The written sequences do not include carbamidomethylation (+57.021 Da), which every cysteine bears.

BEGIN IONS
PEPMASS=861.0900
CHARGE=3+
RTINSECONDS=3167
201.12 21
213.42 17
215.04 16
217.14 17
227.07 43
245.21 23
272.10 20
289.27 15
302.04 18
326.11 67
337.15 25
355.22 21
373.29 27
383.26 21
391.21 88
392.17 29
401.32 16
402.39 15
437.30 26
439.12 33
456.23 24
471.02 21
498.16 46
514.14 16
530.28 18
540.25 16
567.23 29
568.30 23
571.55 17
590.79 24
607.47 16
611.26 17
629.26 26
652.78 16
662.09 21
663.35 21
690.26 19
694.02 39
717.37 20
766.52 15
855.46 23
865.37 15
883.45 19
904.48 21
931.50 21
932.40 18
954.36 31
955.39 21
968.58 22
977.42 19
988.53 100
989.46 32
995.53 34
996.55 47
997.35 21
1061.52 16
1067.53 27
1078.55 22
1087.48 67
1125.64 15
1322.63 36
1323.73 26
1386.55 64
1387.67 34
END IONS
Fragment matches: [(391.21, "y3"), (326.11, "y5++"), (995.53, "y9"), (1386.55, "y12"), (694.02, "y12++"), (302.04, "b3"), (629.26, "b6"), (954.36, "b9"), (1067.53, "b10"), (227.07, "b2-H2O"), (611.26, "b6-H2O"), (217.14, "a2"), (498.16, "b5-H2O or y9++"), (977.42, "y17++ or y9-H2O"), (392.17, "y3 isotope"), (955.39, "b9 isotope"), (1387.67, "y12 isotope")]
What it could be: {"EDGVDIPEVLQPFM(+15.99)GGETFLPFK": "99%"}
Modified residues: oxidation on M14 | Formula: C119H177N25O37S | Calculated monoisotopic mass: 2580.2458 Da | Cleavages seen: 8 of 22 | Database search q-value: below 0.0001 | Precursor neutral mass: 2580.248 Da

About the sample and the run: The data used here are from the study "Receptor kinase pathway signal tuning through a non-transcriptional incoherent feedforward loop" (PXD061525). organism=Arabidopsis thaliana. Recorded for this sample: treatment: CLE45 peptide; material: roots; dose: 20 nM; time: 3 h treatment; extract: anti-GFP immunoprecipitate, gel lane 15-250 kDa. Digestion of the proteins employed trypsin. MS used: Orbitrap Fusion. Fragment m/z values are accurate only to about 0.5.